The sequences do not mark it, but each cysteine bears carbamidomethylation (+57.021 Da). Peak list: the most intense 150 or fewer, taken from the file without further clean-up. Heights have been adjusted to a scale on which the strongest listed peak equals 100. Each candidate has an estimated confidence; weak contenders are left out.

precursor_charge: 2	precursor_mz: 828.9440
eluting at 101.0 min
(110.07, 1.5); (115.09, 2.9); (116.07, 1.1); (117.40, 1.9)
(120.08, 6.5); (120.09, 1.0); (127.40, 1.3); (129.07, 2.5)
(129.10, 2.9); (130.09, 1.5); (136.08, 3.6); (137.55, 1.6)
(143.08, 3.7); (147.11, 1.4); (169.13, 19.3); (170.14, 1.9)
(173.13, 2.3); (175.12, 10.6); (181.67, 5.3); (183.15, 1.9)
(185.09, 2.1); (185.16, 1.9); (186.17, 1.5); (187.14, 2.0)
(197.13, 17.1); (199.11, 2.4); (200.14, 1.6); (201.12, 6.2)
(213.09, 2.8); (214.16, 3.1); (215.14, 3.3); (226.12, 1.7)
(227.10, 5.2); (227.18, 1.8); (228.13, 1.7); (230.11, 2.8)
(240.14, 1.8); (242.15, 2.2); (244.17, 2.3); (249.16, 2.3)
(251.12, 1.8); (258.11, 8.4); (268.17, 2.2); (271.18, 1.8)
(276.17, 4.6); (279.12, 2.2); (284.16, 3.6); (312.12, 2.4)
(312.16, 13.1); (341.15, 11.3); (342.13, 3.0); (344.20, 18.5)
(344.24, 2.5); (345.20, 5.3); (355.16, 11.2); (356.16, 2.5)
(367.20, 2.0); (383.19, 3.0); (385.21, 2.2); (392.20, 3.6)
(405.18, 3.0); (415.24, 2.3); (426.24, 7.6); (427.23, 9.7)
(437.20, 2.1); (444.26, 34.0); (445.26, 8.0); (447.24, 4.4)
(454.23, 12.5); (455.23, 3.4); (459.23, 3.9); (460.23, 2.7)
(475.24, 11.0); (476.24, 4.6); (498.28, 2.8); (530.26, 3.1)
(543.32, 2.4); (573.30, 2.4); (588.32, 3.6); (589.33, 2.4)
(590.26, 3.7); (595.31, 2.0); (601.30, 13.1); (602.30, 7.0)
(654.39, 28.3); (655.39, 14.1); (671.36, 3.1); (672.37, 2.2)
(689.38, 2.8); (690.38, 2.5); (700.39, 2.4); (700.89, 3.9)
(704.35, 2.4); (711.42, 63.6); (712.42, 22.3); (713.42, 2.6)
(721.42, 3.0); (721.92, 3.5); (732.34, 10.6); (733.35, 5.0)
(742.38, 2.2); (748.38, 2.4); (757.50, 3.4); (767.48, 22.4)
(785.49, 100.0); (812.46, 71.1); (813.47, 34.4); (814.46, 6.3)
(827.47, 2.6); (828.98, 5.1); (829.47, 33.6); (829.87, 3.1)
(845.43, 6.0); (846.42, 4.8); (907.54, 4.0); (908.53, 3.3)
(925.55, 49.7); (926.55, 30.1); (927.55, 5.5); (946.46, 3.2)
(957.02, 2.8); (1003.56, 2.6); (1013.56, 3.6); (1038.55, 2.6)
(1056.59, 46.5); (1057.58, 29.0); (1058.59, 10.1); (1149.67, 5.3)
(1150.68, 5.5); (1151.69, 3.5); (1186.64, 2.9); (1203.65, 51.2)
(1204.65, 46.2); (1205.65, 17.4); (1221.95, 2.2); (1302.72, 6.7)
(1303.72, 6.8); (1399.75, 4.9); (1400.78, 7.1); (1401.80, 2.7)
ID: AADPVFMLTGPIPATR
Posterior probability: 99%
Other possibilities: none
Modifications: none
Formula: C75H121N19O21S
Calculated mass: 1655.8705 Da
Share of listed intensity explained: 70%
Backbone bonds with an ion: 12 of 15
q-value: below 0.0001
Protein: Steroid 3-ketoacyl-CoA thiolase FadA6 (fadA6, I6XHJ3)
Location: 297-312
Species: Mycobacterium tuberculosis
Observed mass: 1655.873 Da
Order not shown by the fragments: P11-I12, P13-A14
Ions assigned: [(175.12, "y1"), (276.17, "y2"), (444.26, "y4"), (654.39, "y6"), (711.42, "y7"), (812.46, "y8"), (925.55, "y9"), (1056.59, "y10"), (1203.65, "y11"), (1302.72, "y12"), (700.39, "y13++"), (143.08, "b2"), (258.11, "b3"), (355.16, "b4"), (454.23, "b5"), (601.30, "b6"), (732.34, "b7"), (845.43, "b8"), (946.46, "b9"), (427.23, "y4-NH3"), (907.54, "y9-H2O"), (908.53, "y9-NH3"), (115.09, "a2"), (230.11, "a3"), (426.24, "a5"), (573.30, "a6"), (169.13, "int(PV-CO)"), (185.09, "int(DP-CO)"), (187.14, "int(LT-CO)"), (197.13, "int(PV)"), (213.09, "int(DP)"), (215.14, "int(LT)"), (268.17, "int(GPI)"), (279.12, "int(FM)"), (312.16, "int(DPV)"), (344.20, "int(PVF)"), (383.19, "int(ADPV)"), (392.20, "int(FML)"), (459.23, "int(DPVF)"), (475.24, "int(PVFM)"), (588.32, "int(PVFML)"), (120.08, "imm F"), (170.14, "int(PV-CO) isotope"), (345.20, "int(PVF) isotope"), (356.16, "b4 isotope"), (445.26, "y4 isotope"), (455.23, "b5 isotope"), (476.24, "int(PVFM) isotope"), (589.33, "int(PVFML) isotope"), (602.30, "b6 isotope"), (655.39, "y6 isotope"), (700.89, "y13++ isotope"), (712.42, "y7 isotope"), (713.42, "y7 2nd isotope"), (733.35, "b7 isotope"), (813.47, "y8 isotope"), (814.46, "y8 2nd isotope"), (926.55, "y9 isotope"), (927.55, "y9 2nd isotope"), (1057.58, "y10 isotope"), (1058.59, "y10 2nd isotope"), (1204.65, "y11 isotope"), (1205.65, "y11 2nd isotope"), (1303.72, "y12 isotope")]

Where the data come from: Sample species: Mycobacterium tuberculosis H37Rv. Protease for the digest: trypsin. Data were collected on Orbitrap Eclipse.